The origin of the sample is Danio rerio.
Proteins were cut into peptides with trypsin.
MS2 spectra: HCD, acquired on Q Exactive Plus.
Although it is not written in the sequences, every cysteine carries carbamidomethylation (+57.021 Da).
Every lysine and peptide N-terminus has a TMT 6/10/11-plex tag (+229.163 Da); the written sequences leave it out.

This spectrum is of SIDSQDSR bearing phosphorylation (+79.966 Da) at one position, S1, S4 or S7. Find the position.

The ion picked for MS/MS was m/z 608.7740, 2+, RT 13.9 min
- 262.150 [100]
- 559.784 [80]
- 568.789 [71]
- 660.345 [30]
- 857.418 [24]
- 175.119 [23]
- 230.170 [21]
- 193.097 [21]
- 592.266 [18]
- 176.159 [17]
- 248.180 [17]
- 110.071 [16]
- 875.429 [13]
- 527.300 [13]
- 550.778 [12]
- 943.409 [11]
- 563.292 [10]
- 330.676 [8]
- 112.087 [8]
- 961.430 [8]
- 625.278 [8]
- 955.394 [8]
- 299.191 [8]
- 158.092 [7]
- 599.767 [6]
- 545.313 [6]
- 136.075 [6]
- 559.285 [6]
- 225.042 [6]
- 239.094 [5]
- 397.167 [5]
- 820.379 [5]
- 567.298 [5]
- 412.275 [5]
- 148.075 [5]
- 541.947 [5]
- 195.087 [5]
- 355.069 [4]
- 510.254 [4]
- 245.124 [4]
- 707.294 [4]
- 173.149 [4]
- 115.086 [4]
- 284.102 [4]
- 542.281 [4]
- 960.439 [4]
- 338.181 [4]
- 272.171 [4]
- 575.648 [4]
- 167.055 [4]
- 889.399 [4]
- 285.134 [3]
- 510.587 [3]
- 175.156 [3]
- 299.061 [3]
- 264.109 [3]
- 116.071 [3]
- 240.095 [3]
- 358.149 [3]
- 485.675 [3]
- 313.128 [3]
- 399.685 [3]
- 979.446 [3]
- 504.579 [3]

Checked against b1 at 397.167, y5 at 592.266 and b3 at 625.278: S1 fits, no fit for S4. y2 at 262.150, y5 at 592.266 and b3 at 625.278 can be explained by S1 but not by S7. Site: S1. Peptide: S(+79.97)IDSQDSR.

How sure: confident, 99%
Fragment annotation: y2 = 262.150; precursor-H3PO4++ = 559.784; b6-H3PO4 = 857.418; y1 = 175.119; whole tag = 230.170; y5 = 592.266; b3-H3PO4 = 527.300; R-NH3 immonium = 112.087; b3 = 625.278; b6 = 955.394; y1-NH3 = 158.092; precursor-H2O++ = 599.767; b1 = 397.167; y7 = 820.379; b2-H3PO4 = 412.275; b2 = 510.254; y2-NH3 = 245.124; y6 = 707.294